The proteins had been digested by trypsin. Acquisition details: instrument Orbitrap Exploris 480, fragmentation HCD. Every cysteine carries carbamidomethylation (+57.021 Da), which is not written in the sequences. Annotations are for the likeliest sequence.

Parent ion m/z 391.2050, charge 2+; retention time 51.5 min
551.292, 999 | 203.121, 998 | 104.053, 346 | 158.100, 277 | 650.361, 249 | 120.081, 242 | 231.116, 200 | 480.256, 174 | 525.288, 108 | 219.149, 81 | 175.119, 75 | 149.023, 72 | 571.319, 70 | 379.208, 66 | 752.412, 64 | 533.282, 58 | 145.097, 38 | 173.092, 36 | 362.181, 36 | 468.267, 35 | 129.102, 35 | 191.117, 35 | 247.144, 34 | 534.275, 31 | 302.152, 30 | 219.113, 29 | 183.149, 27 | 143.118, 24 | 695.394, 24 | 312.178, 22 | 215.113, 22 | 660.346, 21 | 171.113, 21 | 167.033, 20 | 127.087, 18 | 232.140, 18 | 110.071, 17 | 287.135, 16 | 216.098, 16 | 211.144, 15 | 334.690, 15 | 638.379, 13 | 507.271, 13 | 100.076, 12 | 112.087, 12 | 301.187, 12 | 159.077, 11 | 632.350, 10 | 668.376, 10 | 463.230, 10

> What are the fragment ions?
175.119 = y1 | 232.140 = y2 | 379.208 = y3 | 480.256 = y4 | 551.292 = y5 | 650.361 = y6 | 231.116 = b2 | 302.152 = b3 | 215.113 = y2-NH3 | 362.181 = y3-NH3 | 463.230 = y4-NH3 | 533.282 = y5-H2O | 632.350 = y6-H2O | 203.121 = a2 | 143.118 = int VA-CO | 145.097 = int AT-CO | 171.113 = int VA | 173.092 = int AT | 104.053 = imm(M) | 112.087 = imm(R-NH3) | 120.081 = imm(F)

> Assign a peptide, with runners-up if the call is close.
1. MVATFGR - almost certain
Looks chimeric with: VFATGGIGGVHR, 3+, precursor 390.88. Ions: 247.144 = b2 | 312.178 = y2 | 468.267 = y4 | 525.288 = y5 | 695.394 = y7 | 752.412 = y8